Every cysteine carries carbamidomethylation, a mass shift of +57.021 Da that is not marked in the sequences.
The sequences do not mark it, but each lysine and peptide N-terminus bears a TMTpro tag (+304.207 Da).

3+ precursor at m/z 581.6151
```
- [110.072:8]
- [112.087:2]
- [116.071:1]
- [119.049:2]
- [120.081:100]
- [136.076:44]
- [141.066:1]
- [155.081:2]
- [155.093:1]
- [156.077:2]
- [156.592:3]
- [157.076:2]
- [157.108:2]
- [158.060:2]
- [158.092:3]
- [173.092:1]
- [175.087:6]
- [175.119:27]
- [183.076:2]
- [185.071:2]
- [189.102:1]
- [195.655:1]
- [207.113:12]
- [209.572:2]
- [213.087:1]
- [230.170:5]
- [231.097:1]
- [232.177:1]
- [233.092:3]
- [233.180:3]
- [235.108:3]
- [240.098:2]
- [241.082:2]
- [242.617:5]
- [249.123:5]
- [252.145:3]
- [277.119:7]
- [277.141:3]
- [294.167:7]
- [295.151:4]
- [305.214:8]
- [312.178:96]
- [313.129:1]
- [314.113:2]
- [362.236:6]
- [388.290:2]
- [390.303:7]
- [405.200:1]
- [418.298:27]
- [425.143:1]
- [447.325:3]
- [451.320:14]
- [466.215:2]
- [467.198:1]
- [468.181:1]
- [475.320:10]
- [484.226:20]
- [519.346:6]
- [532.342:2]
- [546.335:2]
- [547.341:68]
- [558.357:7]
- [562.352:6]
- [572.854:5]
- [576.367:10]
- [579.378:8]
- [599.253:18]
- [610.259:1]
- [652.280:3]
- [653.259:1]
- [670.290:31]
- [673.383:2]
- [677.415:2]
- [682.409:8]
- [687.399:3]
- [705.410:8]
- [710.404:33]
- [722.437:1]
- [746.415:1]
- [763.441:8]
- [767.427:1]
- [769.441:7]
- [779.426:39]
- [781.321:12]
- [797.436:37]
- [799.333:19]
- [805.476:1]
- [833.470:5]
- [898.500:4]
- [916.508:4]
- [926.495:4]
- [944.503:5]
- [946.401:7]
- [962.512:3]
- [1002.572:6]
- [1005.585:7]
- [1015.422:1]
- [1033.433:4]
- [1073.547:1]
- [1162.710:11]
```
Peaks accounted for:
175.119,y1
312.178,y2
156.592,y2 2+
484.226,y4
242.617,y4 2+
599.253,y5
670.290,y6
799.333,y7
946.401,y8
1033.433,y9
418.298,b1
547.341,b2
710.404,b3
797.436,b4
944.503,b5
1073.547,b6
157.108,y1-H2O
158.092,y1-NH3
294.167,y2-H2O
295.151,y2-NH3
466.215,y4-H2O
467.198,y4-NH3
652.280,y6-H2O
653.259,y6-NH3
781.321,y7-H2O
1015.422,y9-H2O
779.426,b4-H2O
926.495,b5-H2O
390.303,a1
519.346,a2
682.409,a3
769.441,a4
916.508,a5
207.113,int. SF-CO
235.108,int. SF
249.123,int. FE-CO
277.119,int. FE
425.143,int. DGDH
110.072,imm. H
112.087,imm. R-NH3
120.081,imm. F
136.076,imm. Y
305.214,cleaved tag
Proposed peptides: {"LEYSFEADGDHR": 0.99}
Modified residues: only the fixed ones
Chemical formula: C70[13C]7H112N18[15N]2O26
Share of listed intensity explained: 78%
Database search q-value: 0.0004
Protein's organism: Python bivittatus
Residues the ladder does not order: G9-D10

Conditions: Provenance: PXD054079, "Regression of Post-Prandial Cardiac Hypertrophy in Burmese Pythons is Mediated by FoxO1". Sampled organism(s): Python bivittatus. Recorded for this sample: material: heart ventricle tissue; mixed: pooled feeding timepoints (TMT multiplex). The peptides come from proteins digested with trypsin. MS used: Q Exactive HF-X. Charge deconvolution was applied to those fragments whose charge was readable.